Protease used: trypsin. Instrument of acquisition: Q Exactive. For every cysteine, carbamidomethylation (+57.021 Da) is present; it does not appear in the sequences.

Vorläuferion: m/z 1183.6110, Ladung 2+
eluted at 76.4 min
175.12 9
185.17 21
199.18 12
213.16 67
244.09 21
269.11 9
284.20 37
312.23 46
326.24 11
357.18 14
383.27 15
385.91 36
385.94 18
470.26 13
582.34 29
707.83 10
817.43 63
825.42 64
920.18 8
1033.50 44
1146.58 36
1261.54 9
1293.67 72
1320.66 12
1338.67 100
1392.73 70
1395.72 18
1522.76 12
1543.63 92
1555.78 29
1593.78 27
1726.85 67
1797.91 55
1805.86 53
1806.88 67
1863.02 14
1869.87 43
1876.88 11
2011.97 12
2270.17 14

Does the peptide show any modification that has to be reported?
No modifications to list.

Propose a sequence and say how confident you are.
#1 ILQDVAGNYVFITDSAWALNR	secure, 99%

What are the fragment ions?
[(175.12, "y1"), (199.18, "a2"), (357.18, "int LQD"), (470.26, "b4"), (817.43, "y7"), (1033.50, "y9"), (1146.58, "y10"), (1293.67, "y11"), (1392.73, "y12"), (1555.78, "y13"), (1726.85, "y15"), (1797.91, "y16"), (1876.88, "b17-NH3"), (2011.97, "y18")]

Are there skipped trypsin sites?
No missed cleavages.

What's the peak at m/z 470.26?
The ion b4 accounts for m/z 470.26: the first 4 residues (ILQD), charge 1+.